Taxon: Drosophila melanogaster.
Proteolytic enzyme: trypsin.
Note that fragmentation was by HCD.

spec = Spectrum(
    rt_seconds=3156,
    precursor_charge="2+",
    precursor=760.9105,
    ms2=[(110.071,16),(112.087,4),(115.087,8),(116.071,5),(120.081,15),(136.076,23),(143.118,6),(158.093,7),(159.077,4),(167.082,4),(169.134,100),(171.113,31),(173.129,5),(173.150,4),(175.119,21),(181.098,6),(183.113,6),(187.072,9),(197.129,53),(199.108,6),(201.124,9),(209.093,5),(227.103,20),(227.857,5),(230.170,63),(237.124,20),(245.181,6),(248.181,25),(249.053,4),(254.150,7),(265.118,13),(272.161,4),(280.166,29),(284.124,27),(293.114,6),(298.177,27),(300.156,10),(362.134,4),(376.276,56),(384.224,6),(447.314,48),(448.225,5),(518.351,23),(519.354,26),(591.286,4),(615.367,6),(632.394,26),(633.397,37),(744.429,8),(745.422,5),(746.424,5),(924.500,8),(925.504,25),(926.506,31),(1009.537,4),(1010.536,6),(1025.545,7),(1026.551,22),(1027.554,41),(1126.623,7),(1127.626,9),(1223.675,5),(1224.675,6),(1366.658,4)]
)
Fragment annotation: 136.076 (Imm-Y), 143.118 (a2), 171.113 (b2), 230.170 (intact tag), 272.161 (a3), 280.166 (internal PVT-H2O), 284.124 (internal GEP), 298.177 (internal PVT), 300.156 (b3), 376.276 (y1), 447.314 (y2), 518.351 (y3), 615.367 (y4-NH3), 632.394 (y4), 924.500 (y6), 1025.545 (y7)
Proposed sequence: IGEPVTYENAAK(+229.16), confident, 99%
PTMs: a TMT 6/10/11-plex tag on K12
Calculated monoisotopic mass: 1519.8085 Da
Precursor mass error: -1.4 ppm
Bond coverage: 8 of 11
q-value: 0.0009
Protein match: Replication protein A 70 kDa DNA-binding subunit (RPA1, Q24492)
Location: 115-126
Protein's organism: Drosophila melanogaster
Stretches of unproven order: I1-G2, P4-V5, Y7-E8